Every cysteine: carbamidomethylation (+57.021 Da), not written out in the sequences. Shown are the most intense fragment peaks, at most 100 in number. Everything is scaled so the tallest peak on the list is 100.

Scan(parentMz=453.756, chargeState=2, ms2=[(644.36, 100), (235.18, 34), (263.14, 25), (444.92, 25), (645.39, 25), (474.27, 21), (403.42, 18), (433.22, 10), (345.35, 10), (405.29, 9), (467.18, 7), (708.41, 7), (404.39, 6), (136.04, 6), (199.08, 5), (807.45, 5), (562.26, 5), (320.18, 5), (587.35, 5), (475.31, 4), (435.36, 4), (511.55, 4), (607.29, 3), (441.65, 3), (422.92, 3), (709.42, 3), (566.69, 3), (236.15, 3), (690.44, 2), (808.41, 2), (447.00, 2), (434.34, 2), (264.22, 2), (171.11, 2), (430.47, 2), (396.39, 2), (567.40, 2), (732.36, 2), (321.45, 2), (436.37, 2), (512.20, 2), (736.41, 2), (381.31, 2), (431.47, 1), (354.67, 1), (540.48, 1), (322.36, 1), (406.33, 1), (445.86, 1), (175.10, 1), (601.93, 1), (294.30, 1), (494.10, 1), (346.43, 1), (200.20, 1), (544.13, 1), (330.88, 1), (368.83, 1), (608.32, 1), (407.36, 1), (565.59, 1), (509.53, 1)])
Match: VYGIEGLR
Estimated confidence: 85%
Other contenders: VYGLEGLR, 15%
Leucine and isoleucine cannot be told apart here.
Mods: none
Calculated mass: 905.4971 Da
Interpreted peaks for the leading candidate:
ion	m/z
immonium Y	136.04
a2+	235.18
b2+	263.14
b3+	320.18
y3+	345.35
a4+	405.29
b4+	433.22
b4+ 13C	434.34
prec-H2O++	444.92
y4+	474.27
y4+ 13C	475.31
b5+	562.26
y5+	587.35
y6+	644.36
y6+ 13C	645.39
y7+	807.45
y7+ 13C	808.41

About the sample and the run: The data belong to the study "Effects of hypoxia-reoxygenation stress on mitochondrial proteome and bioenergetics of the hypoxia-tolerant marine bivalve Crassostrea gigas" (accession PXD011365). Species of origin: Magallana gigas. Sample details: material: gill mitochondria; extract: phosphoprotein-enriched mitochondrial proteins. Digestion was done with trypsin. Fragment masses are of low resolution, good to about 0.5 m/z.